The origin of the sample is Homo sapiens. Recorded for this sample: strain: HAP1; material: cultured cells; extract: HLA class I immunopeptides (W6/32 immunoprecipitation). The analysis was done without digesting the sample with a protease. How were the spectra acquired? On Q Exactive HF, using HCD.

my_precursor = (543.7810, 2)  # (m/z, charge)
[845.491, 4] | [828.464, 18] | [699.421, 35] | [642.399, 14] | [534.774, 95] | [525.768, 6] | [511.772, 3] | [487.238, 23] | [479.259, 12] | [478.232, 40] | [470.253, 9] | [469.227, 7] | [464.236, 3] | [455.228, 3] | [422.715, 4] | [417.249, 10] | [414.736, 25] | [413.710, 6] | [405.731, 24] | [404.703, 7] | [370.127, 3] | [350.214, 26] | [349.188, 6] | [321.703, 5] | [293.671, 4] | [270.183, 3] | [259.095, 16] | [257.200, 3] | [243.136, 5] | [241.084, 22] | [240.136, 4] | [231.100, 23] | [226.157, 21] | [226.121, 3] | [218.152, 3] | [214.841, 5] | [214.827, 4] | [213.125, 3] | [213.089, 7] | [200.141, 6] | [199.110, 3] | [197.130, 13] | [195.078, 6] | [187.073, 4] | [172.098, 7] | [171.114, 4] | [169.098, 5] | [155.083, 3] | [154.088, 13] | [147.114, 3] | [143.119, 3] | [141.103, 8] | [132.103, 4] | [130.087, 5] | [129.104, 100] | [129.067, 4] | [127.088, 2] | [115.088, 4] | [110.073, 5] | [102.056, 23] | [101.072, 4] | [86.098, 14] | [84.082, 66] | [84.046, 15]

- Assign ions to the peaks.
  84.05: Imm-E-H2O
84.08: Imm-K-NH3
86.10: Imm-L/I
102.06: a1
127.09: int GP-CO
132.10: y1
155.08: int GP
187.07: int EG
226.16: int PK
231.10: a2
241.08: b2-H2O
243.14: y2-H2O
259.10: b2
321.70: y5(2+)
350.21: y6(2+)
370.13: b3-H2O
404.70: b7-H2O(2+)
405.73: y7-H2O(2+)
413.71: b7(2+)
414.74: y7(2+)
417.25: y3
469.23: b8-H2O(2+)
470.25: y8-H2O(2+)
478.23: b8(2+)
479.26: y8(2+)
534.77: precursor-H2O(2+)
642.40: y5
699.42: y6
828.46: y7

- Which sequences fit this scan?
  EEEGPKREL (confidence 0.99)

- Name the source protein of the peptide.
  Ribosome quality control complex subunit TCF25 (TCF25, Q9BQ70), residues 35 to 43.